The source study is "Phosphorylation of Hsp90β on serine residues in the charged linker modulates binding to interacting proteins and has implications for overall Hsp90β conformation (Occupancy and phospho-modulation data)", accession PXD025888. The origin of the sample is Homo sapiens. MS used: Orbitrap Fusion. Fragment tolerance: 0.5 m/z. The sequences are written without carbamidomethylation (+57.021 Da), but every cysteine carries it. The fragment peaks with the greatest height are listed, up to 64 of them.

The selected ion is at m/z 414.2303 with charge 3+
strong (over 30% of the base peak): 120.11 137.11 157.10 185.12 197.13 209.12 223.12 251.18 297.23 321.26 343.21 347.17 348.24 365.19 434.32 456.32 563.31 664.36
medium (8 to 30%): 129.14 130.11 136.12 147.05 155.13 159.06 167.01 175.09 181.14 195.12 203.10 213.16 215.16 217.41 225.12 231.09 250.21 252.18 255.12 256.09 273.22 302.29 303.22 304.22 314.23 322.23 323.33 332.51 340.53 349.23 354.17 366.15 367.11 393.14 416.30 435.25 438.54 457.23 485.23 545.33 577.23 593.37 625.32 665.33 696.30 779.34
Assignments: 185.12 [y1]; 321.26 [y2]; 434.32 [y3]; 563.31 [y4]; 664.36 [y5]; 779.34 [y6]; 251.18 [b2]; 365.19 [b3]; 577.23 [b5]; 303.22 [y2-H2O]; 416.30 [y3-H2O]; 545.33 [y4-H2O]; 223.12 [a2]; 366.15 [b3 13C]; 435.25 [y3 13C]; 665.33 [y5 13C]
Call: HLNPDTELK[Label:13C(6)15N(2)]R[Label:13C(6)15N(4)], probability 99%
PTMs: a heavy SILAC label on K9 and a heavy SILAC label on R10; Chemical formula: C40[13C]12H87N11[15N]6O17; Theoretical neutral mass: 1239.6691 Da; Bonds covered: 8 of 9; Protein's organism: Homo sapiens; Stretches of unproven order: H1-L2